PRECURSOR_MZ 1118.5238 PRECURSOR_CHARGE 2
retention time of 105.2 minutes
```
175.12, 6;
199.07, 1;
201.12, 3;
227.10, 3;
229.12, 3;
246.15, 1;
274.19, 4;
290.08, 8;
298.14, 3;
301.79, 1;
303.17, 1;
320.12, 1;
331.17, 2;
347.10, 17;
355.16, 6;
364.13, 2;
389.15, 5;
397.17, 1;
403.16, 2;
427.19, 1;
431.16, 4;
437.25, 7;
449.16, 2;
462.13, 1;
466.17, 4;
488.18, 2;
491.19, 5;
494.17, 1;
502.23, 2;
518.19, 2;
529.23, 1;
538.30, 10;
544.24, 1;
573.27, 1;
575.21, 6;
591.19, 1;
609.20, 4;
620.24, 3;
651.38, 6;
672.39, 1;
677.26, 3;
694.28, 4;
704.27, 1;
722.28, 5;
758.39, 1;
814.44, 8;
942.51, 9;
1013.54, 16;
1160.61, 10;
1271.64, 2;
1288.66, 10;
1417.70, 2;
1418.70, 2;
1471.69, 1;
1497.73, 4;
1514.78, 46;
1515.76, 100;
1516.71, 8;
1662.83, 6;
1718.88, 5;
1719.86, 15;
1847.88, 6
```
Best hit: DLC[Carbamidomethyl]EGFPEQFAQYLTYVR
Estimated confidence: 99%
Lower-ranked matches: n/a
PTMs: carbamidomethylation on C3
Calculated monoisotopic mass: 2235.0307 Da
Error: +1.1 ppm
Share of listed intensity explained: 55%
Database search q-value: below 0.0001
Protein match: non-specific serine/threonine protein kinase (SMACR_06180, A0A8S8ZRN2)
Location: 246-263
Protein's organism: Sordaria macrospora
Ion assignments: {"175.12": "y1", "274.19": "y2", "437.25": "y3", "538.30": "y4", "651.38": "y5", "814.44": "y6", "942.51": "y7", "1013.54": "y8", "1160.61": "y9", "1288.66": "y10", "1417.70": "y11", "1514.78": "y12", "1718.88": "y14", "1847.88": "y15", "229.12": "b2", "389.15": "b3", "518.19": "b4", "575.21": "b5", "722.28": "b6", "1271.64": "y10-NH3", "1497.73": "y12-NH3", "704.27": "b6-H2O", "201.12": "a2", "694.28": "a6", "227.10": "PE internal", "290.08": "C[Carbamidomethyl]E internal", "347.10": "C[Carbamidomethyl]EG internal", "355.16": "PEQ internal", "403.16": "LC[Carbamidomethyl]E internal", "502.23": "FPEQ internal", "1418.70": "y11 isotope"}

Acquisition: Sample origin: Sordaria macrospora. The peptides come from proteins digested with trypsin.